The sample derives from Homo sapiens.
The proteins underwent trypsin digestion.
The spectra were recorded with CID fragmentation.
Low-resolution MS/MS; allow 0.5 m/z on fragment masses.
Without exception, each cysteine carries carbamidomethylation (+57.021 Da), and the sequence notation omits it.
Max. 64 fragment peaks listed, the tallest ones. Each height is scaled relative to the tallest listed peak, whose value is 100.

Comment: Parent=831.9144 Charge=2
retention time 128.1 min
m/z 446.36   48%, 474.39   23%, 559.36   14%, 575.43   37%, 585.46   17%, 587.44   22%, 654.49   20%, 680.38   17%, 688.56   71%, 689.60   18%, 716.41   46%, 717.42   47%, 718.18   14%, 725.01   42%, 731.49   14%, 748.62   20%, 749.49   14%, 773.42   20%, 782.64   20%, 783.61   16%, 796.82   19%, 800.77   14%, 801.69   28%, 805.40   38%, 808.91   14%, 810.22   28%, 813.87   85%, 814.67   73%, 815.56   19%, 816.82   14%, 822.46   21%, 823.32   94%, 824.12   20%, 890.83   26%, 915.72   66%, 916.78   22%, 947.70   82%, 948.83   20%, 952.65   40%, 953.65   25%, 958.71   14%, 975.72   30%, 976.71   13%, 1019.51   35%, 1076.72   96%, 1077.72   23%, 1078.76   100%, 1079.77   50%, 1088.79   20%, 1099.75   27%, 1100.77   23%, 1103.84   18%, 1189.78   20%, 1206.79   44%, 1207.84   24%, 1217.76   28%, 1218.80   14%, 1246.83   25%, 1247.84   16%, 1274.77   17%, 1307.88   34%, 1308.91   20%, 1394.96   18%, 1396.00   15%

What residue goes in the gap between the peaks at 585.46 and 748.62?
Difference 163.16, in line with tyrosine (Y) (residue mass 163.06).

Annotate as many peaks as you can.
1078.76 → y9
823.32 → precursor-H2O^2
688.56 → y6
915.72 → y8
1079.77 → y9+i
446.36 → y4
1206.79 → y10
575.43 → y5
1307.88 → y11
975.72 → b9
1217.76 → b11
801.69 → y7
1207.84 → y10+i
916.78 → y8+i
1088.79 → b10
1308.91 → y11+i
748.62 → b7
654.49 → y11^2
1189.78 → y10-NH3 or a11
1394.96 → y12
689.60 → y6+i
1274.77 → b12
585.46 → b6
1396.00 → y12+i
731.49 → b7-NH3
1218.80 → b11+i
976.71 → b9+i

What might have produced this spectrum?
PGNSTQYNILEGLEK (probable)

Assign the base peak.
The ion y9 gives the peak at m/z 1078.76; it corresponds to the last 9 residues (YNILEGLEK), charge 1+.

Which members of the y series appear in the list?
y4, y5, y6, y7, y8, y9, y10, y11 and y12.

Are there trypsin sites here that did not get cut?
None.

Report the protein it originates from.
Microtubule-associated protein 1B (MAP1B, P46821), residues 490 to 504.